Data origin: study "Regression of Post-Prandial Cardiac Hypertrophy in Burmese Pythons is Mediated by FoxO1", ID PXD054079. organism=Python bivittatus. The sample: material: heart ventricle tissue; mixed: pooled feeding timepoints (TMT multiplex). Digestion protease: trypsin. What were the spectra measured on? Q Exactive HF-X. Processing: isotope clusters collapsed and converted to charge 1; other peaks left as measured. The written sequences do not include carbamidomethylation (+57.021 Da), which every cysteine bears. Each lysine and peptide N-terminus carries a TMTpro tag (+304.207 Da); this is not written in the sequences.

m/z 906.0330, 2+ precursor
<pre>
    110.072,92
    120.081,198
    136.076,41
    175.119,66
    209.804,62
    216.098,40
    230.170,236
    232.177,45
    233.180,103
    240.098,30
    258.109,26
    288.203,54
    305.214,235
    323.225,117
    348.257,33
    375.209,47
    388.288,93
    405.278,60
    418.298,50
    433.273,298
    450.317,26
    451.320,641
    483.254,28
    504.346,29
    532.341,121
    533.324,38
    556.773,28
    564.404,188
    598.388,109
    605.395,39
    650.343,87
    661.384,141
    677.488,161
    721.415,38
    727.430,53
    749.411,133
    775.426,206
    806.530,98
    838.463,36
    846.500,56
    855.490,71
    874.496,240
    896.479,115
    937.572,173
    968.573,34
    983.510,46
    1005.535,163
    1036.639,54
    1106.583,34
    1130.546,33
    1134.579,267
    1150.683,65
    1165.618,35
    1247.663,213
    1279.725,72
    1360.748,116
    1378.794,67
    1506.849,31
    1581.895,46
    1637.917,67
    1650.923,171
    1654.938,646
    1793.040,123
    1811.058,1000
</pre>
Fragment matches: y1 +K = 451.320 | y2 +L = 564.404 | y3 +L = 677.488 | y4 +E = 806.530 | y5 +M = 937.572 | y6 +V = 1036.639 | y7 +N = 1150.683 | y8 +E = 1279.725 | y9 +V = 1378.794 | b1 +Q = 433.273 | b2 +V = 532.341 | b3 +E = 661.384 | b4 +N = 775.426 | b5 +V = 874.496 | b6 +M = 1005.535 | b7 +E = 1134.579 | b8 +L = 1247.663 | b9 +L = 1360.748 | a1 = 405.278 | a2 = 504.346 | a5 = 846.500 | a7 = 1106.583 | prec = 1811.058 | intact tag = 305.214
Plausible peptides: {"QVENVMELLK": "99%"}
Precursor error: -0.3 ppm; Explained intensity: 58%; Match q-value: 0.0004; Observed mass: 1810.051 Da; Residues the ladder does not order: none